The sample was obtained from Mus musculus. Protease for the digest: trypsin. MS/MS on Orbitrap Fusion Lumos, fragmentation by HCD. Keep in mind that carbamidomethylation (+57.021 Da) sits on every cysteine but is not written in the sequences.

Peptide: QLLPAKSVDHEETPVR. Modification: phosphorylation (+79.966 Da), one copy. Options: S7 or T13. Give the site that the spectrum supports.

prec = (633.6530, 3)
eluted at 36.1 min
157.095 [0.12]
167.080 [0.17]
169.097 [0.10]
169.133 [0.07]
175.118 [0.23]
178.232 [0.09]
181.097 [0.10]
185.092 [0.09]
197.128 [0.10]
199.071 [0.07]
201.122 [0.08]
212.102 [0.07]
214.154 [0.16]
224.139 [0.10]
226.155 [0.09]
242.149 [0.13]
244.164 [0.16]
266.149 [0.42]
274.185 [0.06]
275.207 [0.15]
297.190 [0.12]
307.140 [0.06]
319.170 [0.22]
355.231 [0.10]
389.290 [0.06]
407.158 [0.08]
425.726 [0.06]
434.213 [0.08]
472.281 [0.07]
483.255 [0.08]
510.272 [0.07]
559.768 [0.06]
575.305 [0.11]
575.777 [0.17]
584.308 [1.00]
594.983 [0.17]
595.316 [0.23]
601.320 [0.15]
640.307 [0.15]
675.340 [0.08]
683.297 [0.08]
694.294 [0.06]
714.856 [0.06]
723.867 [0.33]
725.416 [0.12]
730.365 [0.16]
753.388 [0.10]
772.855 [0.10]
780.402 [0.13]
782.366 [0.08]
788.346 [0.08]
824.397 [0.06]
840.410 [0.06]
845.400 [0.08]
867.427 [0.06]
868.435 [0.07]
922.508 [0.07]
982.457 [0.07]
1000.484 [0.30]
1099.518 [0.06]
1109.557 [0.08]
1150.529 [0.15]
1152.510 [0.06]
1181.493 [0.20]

S7 carries the modification: QLLPAKS[+79.9663]VDHEETPVR. S7 accounts for y7^2 at 434.213, y4 at 472.281 and y6 at 730.365, which T13 cannot do.

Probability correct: 99%
Fragment matches:
  169.097 internal PA
  169.133 internal PV-28
  175.118 y1
  197.128 internal PV
  214.154 a2
  224.139 b2-18
  242.149 b2
  274.185 y2
  297.190 internal PAK
  355.231 b3
  434.213 y7^2
  472.281 y4
  575.777 y10-98^2
  584.308 y5-17
  601.320 y5
  675.340 y12-98^2
  723.867 y13-98^2
  730.365 y6
  772.855 y13^2
  780.402 y14-98^2
  867.427 y7
  868.435 y7 iso1
  982.457 y8
  1150.529 y10-98